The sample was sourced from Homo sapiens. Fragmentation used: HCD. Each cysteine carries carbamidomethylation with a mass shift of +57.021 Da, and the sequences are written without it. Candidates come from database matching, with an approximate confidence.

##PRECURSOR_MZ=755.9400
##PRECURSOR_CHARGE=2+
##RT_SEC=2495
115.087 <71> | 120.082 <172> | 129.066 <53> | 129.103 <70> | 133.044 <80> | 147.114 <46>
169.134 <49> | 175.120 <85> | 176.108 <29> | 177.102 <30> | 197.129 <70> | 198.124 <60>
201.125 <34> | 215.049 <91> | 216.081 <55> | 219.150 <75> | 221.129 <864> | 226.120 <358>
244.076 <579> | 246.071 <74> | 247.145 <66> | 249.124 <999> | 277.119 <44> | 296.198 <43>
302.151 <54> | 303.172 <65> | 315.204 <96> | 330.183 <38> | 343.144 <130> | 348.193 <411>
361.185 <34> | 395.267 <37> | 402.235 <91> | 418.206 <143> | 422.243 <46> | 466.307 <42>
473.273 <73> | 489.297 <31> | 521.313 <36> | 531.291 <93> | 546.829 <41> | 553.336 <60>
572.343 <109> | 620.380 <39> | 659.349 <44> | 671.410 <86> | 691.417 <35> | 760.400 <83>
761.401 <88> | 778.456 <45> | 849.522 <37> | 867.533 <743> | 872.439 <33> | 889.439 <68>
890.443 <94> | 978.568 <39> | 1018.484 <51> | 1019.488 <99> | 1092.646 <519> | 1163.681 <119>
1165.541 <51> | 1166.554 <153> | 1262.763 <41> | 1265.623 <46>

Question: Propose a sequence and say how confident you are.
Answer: TFVAPQPVVVASPAK
How sure: 0.99

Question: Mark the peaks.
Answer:
  120.082 Imm-F
  129.103 y1-H2O
  147.114 y1
  169.134 int(PV-CO)
  197.129 int(PV)
  198.124 int(PQ-CO)
  201.125 y2-NH3
  219.150 int(FV-CO)
  221.129 a2
  226.120 int(PQ)
  247.145 int(FV)
  249.124 b2
  296.198 int(PVV)
  315.204 y3
  330.183 b3-H2O
  348.193 b3
  395.267 int(PVVV)
  402.235 y4
  422.243 int(PQPV)
  466.307 int(PVVVA)
  473.273 y5
  489.297 y10-H2O^2
  521.313 int(PQPVV)
  546.829 y11^2
  553.336 int(PVVVAS)
  572.343 y6
  620.380 int(PQPVVV)
  671.410 y7
  849.522 y9-H2O
  867.533 y9
  978.568 y10-NH3
  1092.646 y11
  1163.681 y12
  1262.763 y13